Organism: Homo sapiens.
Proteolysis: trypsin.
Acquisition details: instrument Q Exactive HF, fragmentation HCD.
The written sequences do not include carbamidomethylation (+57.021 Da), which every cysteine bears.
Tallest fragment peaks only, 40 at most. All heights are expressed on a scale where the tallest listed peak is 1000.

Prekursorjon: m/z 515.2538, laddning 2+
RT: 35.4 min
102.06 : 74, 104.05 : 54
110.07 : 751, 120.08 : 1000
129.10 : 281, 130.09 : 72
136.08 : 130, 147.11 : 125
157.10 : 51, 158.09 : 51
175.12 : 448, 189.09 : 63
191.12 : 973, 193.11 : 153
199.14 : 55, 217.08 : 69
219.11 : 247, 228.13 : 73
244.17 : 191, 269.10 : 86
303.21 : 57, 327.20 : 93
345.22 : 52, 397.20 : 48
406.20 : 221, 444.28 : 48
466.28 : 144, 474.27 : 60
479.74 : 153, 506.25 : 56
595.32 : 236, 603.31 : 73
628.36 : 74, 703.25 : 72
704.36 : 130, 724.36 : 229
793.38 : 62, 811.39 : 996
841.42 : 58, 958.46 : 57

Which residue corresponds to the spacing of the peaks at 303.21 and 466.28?
Gap 163.07: tyrosine (Y), residue mass 163.06.

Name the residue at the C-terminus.
That is arginine (R).

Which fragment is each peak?
175.12,y(1) +R
303.21,y(2) +K
466.28,y(3) +Y
595.32,y(4) +E
724.36,y(5) +E
811.39,y(6) +S
406.20,y(6)^2+
958.46,y(7) +F
479.74,y(7)^2+
219.11,b(2) +AF
158.09,y(1)-NH3
793.38,y(6)-H2O
397.20,y(6)-H2O^2+
191.12,a(2)
506.25,parent-H2O^2+
189.09,internal SE-CO
217.08,internal SE
102.06,E immonium
120.08,F immonium
136.08,Y immonium

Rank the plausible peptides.
AFSEEYKR [99%]

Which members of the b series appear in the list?
b2.

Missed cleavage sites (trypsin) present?
1: after K7.